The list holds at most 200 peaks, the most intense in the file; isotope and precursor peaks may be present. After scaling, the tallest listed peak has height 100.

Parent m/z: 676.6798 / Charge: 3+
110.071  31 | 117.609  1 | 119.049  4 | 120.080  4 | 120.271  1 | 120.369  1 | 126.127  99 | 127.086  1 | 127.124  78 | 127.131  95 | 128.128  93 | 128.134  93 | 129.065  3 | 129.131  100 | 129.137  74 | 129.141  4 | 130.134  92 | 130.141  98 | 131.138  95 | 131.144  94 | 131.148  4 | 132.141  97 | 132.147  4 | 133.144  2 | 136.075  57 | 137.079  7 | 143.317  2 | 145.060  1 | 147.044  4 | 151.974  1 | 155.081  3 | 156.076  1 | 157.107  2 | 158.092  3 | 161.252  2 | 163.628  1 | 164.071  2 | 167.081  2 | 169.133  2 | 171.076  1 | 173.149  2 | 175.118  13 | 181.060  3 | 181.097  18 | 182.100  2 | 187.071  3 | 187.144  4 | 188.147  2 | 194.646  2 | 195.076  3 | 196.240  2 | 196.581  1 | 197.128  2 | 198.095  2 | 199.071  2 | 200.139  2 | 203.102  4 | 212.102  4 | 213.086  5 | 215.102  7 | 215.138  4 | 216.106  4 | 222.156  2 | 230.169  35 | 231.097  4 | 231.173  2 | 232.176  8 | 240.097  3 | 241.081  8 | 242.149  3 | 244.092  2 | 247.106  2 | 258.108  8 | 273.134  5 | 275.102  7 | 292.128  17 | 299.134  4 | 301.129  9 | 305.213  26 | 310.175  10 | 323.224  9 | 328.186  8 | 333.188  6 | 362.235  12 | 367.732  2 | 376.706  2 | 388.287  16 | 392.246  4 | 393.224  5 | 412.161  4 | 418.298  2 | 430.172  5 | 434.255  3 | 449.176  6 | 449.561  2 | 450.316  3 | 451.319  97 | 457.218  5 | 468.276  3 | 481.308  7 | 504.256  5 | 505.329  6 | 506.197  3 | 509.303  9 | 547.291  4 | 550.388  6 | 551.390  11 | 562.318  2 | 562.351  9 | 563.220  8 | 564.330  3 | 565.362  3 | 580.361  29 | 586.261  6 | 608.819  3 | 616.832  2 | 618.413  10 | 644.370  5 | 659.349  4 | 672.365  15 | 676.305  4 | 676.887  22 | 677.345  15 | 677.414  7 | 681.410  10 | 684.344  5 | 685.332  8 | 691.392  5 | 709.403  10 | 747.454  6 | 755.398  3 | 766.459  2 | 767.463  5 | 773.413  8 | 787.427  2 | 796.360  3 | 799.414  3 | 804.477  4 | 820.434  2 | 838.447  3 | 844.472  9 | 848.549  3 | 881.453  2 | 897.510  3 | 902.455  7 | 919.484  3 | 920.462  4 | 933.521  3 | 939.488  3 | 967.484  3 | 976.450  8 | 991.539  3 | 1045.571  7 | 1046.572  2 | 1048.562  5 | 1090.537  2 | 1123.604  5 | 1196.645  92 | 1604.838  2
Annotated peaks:
* 451.319 = y1 +K[TMTpro]
* 580.361 = y2 +E
* 709.403 = y3 +E
* 838.447 = y4 +E
* 939.488 = y5 +T
* 292.128 = b2 +YQ
* 547.291 = b5 +VGV
* 684.344 = b6 +H
* 976.450 = b8 +YE
* 562.351 = y2-H2O
* 691.392 = y3-H2O
* 820.434 = y4-H2O
* 275.102 = b2-NH3
* 393.224 = int VGVH
* 412.161 = int HYE-H2O
* 430.172 = int HYE
* 457.218 = int GVHY
* 110.071 = imm(H)
* 136.075 = imm(Y)
* 305.213 = whole tag
* 126.127 = tag reporter
* 127.124 = tag reporter
* 127.131 = tag reporter
* 128.128 = tag reporter
* 128.134 = tag reporter
* 129.131 = tag reporter
* 129.137 = tag reporter
* 129.141 = tag reporter
* 130.134 = tag reporter
* 130.141 = tag reporter
* 131.138 = tag reporter
* 131.144 = tag reporter
* 131.148 = tag reporter
* 132.141 = tag reporter
* 132.147 = tag reporter
* 133.144 = tag reporter
* 137.079 = imm(Y) iso1
Call: YQVGVHYELTEEEK[TMTpro], confident, 99%
Share of listed intensity explained: 68%; Cleavages seen: 9 of 13; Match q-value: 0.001; Source protein: Cytoplasmic dynein 1 heavy chain 1 (Dync1h1, Q9JHU4); Protein positions: 1002-1015

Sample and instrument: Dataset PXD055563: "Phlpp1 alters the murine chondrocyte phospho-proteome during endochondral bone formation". The sample derives from Mus musculus. Experimental condition: material: chondrocytes; extract: total protein (unenriched); fraction: 10. The proteins underwent trypsin digestion. Data acquired on Orbitrap Fusion Lumos.